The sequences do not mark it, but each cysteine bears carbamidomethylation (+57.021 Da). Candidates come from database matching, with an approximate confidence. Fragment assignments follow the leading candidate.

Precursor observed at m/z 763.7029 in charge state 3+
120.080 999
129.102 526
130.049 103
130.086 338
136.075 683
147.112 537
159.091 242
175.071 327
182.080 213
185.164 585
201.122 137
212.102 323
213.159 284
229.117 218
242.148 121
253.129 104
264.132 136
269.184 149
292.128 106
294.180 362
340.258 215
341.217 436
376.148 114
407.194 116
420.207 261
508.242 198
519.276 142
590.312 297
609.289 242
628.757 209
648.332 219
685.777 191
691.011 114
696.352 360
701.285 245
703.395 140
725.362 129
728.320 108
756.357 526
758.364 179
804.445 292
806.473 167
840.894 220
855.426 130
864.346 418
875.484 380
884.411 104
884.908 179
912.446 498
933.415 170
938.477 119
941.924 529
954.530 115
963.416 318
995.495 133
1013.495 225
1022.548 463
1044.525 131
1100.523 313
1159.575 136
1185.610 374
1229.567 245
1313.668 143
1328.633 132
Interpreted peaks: y1 +K (147.112), y2 +F (294.180), y7 (806.473), y16(2+) (938.477), y17(2+) +N (995.495), y18(3+) +P (696.352), y19(3+) +S (725.362), y1-H2O (129.102), y1-NH3 (130.086), a2 (175.071), internal-LNI (341.217), F immonium (120.080)
Proposed peptide: DSPNIQTSFLDNIATLNIFK, carrying a calcium ion in place of two protons (+37.947 Da) at an undetermined site
Posterior probability: 0.40
Could also be: none close
Neutral mass: 2288.087 Da

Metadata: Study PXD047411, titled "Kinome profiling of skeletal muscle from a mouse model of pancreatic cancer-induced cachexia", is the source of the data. Sample: Mus musculus. The sample: strain: C57BL/6J; material: quadriceps muscle; extract: multiplexed kinase inhibitor bead enrichment. The peptides result from digestion with trypsin. Acquired on Q Exactive HF with HCD.